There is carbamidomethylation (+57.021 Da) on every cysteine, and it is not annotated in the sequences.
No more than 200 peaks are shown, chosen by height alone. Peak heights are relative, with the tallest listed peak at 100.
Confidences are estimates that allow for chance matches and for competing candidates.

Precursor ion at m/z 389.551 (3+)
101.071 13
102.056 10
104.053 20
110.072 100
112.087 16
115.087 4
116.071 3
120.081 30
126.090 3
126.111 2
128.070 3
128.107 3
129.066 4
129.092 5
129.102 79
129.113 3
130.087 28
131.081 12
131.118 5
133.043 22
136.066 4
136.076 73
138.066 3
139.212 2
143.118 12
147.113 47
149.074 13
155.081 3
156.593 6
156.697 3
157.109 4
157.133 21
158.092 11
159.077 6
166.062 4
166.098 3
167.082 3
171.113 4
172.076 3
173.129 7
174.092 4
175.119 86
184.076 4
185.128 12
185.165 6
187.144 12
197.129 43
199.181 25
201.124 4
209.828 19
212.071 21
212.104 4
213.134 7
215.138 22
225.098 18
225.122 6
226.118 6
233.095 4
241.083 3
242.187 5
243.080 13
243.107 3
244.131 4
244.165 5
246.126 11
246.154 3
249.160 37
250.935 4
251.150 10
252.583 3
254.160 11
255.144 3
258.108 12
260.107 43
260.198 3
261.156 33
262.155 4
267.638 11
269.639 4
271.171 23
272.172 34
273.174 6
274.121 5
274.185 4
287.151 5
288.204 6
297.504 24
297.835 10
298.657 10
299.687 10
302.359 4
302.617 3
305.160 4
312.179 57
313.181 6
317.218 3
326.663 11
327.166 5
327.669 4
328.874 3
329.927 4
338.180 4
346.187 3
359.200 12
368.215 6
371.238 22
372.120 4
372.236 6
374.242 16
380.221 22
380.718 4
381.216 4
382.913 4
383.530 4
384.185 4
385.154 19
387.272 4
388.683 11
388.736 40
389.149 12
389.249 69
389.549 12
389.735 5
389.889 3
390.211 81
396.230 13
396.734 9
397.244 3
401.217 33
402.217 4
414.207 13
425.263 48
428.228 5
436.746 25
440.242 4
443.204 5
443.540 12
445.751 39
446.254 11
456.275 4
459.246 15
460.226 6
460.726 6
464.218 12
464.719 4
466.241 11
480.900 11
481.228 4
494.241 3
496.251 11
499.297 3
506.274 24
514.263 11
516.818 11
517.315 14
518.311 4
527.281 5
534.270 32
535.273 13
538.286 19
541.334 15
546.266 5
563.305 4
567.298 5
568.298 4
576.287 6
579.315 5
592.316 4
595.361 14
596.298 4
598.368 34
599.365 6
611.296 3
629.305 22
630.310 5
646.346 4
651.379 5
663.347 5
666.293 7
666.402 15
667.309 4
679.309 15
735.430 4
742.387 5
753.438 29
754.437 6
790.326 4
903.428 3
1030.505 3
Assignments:
ion	m/z
imm. H	110.072
imm. R-NH3	112.087
imm. R	129.113
imm. Y	136.076
y2 2+	156.593
y1-H2O	157.109
y1-NH3	158.092
y1	175.119
y3 2+	213.134
a2	249.160
y8 3+	297.504
y2	312.179
y2 13C	313.181
internal-LHS	338.180
y7-H2O 2+	368.215
y3	425.263
y8-H2O 2+	436.746
y8 2+	445.751
y8 2+ 13C	446.254
y5	595.361
b6-H2O	611.296
b6	629.305
b6 13C	630.310
y6	666.402
y7-H2O	735.430
b7	742.387
y7	753.438
y7 13C	754.437
Proposed peptide: YLHSAGILHR
Match confidence: 0.80
Next best: YIHSAGIIHR, 0.20
These differ only by I and L, which have the same mass.

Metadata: The sample under study is from Homo sapiens. Sample conditions: material: cultured breast cancer cells. The sample was digested using trypsin. Fragmentation | HCD.